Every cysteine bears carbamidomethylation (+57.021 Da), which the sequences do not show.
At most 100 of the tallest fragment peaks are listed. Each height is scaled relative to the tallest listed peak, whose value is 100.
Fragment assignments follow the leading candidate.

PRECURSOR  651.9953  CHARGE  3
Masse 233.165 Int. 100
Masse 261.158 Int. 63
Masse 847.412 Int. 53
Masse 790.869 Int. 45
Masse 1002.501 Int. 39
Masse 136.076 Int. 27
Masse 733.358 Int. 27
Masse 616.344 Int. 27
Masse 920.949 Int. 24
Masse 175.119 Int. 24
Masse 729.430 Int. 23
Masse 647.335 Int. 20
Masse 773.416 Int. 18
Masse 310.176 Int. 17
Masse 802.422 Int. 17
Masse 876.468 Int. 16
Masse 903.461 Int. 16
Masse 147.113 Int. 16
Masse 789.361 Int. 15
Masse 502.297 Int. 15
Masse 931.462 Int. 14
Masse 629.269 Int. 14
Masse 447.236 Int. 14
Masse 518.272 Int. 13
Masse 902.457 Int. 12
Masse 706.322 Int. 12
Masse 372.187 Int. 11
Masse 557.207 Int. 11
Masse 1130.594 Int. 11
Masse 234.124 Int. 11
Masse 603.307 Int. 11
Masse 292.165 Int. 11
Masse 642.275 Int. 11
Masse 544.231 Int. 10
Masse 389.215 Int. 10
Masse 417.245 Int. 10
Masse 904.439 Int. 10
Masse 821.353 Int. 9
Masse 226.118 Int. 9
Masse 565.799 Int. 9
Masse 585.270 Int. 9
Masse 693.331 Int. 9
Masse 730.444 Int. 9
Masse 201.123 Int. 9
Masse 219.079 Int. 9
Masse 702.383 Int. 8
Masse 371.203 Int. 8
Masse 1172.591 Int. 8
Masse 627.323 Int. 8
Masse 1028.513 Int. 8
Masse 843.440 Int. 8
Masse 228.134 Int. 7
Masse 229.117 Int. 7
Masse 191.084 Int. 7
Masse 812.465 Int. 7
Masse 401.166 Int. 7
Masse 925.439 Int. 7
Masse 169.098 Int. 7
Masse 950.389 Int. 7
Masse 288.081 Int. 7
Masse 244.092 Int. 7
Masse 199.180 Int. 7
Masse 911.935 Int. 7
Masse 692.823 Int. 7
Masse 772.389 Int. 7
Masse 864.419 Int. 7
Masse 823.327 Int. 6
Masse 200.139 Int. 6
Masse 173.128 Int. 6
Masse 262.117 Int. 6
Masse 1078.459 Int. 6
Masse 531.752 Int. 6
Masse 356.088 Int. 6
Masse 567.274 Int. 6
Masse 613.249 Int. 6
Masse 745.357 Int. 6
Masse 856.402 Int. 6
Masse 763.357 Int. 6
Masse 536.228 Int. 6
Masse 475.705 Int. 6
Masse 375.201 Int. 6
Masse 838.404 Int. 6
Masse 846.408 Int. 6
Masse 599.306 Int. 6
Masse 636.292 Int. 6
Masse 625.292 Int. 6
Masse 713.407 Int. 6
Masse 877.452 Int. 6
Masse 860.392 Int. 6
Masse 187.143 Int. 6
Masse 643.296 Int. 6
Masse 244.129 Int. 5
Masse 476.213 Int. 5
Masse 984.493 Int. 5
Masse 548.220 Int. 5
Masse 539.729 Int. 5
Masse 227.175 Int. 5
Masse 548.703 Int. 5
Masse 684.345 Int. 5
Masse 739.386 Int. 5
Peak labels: 147.113 = y1 | 310.176 = y2 | 447.236 = y3 | 518.272 = y4 | 802.422 = y7 | 931.462 = y8 | 1002.501 = y9 | 1130.594 = y10 | 565.799 = y10++ | 647.335 = y11++ | 733.358 = y13++ | 790.869 = y14++ | 847.412 = y15++ | 920.949 = y16++ | 261.158 = b2 | 904.439 = b16++ | 292.165 = y2-H2O | 984.493 = y9-H2O | 838.404 = y15-H2O++ | 911.935 = y16-H2O++ | 233.165 = a2 | 200.139 = internal-KA | 201.123 = internal-ID-CO | 228.134 = internal-QV | 229.117 = internal-ID | 288.081 = internal-DGD | 401.166 = internal-IDGD | 136.076 = immonium Y
Interpretation: IFIDGDYKAEGQVAHYK [0.99]
Chemical formula: C90H132N22O27; Theoretical neutral mass: 1952.9632 Da; Mass error: +0.4 ppm; Share of listed intensity explained: 49%; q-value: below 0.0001; Source protein: Circadian clock-controlled protein (100114965, A0A7M7GCV1); Location: 127-143; Neutral mass: 1952.964 Da; Residues the ladder does not order: G5-D6, G11-V13

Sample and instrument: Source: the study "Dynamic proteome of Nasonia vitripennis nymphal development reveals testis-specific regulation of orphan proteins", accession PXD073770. Species sampled: Nasonia vitripennis. Enzyme used for proteolysis: trypsin. Instrument used: Q Exactive HF.